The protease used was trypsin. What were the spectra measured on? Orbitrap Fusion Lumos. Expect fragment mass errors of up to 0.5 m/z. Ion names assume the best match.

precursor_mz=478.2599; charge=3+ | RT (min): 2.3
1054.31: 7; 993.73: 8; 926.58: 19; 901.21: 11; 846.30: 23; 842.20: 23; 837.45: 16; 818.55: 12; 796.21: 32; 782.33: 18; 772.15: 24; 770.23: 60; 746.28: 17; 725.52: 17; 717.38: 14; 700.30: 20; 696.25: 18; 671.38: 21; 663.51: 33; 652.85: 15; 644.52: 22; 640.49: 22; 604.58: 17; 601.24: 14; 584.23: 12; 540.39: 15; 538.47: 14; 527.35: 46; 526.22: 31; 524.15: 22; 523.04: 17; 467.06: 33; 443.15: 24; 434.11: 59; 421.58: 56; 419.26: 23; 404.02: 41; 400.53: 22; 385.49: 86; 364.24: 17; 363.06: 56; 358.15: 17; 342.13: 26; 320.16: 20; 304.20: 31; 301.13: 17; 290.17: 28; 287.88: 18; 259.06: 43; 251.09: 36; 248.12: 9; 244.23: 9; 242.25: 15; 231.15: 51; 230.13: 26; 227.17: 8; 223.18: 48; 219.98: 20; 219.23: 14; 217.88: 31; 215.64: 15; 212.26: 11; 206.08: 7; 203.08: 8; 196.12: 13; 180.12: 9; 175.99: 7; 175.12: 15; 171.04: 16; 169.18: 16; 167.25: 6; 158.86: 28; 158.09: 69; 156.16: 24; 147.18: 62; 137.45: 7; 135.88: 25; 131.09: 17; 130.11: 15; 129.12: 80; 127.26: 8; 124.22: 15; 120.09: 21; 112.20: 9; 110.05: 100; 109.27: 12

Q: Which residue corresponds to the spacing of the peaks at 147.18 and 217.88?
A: Measured gap 70.70 versus residue mass 71.04: a match to alanine (A).

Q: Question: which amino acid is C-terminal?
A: K (lysine).

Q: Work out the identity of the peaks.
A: 147.18 y1 +K | 217.88 y2 +A | 443.15 y5 +GPA | 421.58 y8++ +RQD | 1054.31 y10 +PD | 584.23 y11++ +L | 652.85 y12++ +H | 524.15 b9++ | 129.12 y1-H2O | 248.12 b2-H2O | 110.05 immonium H

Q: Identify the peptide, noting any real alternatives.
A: KHLPDRQDGPAAK (99%)

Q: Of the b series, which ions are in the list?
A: b9.

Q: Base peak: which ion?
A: m/z 110.05 = immonium H; the immonium ion of histidine.

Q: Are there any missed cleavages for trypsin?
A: Number missed: 2, directly after K1 and R6.

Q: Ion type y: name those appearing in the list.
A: y1, y2, y5, y8, y10, y11 and y12.